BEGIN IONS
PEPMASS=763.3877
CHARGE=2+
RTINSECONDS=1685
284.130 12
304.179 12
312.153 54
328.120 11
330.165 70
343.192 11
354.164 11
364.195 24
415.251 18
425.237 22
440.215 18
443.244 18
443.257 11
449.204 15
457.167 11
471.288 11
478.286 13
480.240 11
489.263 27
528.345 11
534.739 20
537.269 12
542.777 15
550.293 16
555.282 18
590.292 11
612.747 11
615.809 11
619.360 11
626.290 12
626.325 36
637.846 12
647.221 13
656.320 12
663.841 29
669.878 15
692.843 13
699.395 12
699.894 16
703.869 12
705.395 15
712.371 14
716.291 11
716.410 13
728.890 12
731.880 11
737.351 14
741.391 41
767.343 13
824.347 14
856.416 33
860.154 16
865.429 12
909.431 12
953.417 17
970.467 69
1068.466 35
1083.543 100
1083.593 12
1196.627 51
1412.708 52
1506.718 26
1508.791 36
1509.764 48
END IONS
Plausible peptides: {"LSEIINTEHENVK": 0.99}
PTMs: none
Elemental formula: C65H108N18O24
Mass error: -11.5 ppm
Share of listed intensity explained: 38%
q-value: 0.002
Precursor neutral mass: 1524.761 Da
Order not shown by the fragments: S2-E3, T7-E8, E10-K13
Assigned peaks:
b3-H2O 312.153
b3 330.165
b4-H2O 425.237
y4 489.263
y5 626.325
y6-H2O 737.351
y7 856.416
y8 970.467
y9 1083.543
y10 1196.627
y12 1412.708

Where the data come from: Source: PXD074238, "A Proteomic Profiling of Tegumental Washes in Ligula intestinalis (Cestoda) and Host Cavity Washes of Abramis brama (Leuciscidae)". Conditions of this sample: extract: PBS wash with protease inhibitors. Proteolysis was carried out with trypsin. Instrument = timsTOF Pro.